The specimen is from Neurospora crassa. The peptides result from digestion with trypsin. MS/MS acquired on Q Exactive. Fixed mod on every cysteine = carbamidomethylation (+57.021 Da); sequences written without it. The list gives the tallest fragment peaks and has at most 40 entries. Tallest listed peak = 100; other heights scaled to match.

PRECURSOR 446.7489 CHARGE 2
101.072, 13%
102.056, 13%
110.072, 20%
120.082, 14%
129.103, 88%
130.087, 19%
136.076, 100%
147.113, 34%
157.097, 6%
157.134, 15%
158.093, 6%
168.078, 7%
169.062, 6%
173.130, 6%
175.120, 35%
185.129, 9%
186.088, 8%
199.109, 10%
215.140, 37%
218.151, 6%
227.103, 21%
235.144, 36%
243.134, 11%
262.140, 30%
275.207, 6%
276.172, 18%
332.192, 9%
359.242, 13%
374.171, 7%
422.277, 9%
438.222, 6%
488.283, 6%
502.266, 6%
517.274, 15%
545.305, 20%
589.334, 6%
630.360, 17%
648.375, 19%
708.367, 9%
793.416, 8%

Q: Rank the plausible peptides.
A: YVIGQGGAK
Estimated probability: 99%

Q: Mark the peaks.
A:
immonium Y: 136.076
y1-H2O: 129.103
a2: 235.144
y1: 147.113
y1-NH3: 130.087
y7: 630.360
y6: 517.274
immonium Q: 101.072
y4: 332.192
int(GGA): 186.088
y2: 218.151

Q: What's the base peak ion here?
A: The peak at m/z 136.076 is immonium Y: the immonium ion of tyrosine.

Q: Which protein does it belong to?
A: RNA binding effector protein Scp160 (NCU03897, V5IM50), residues 1219 to 1227.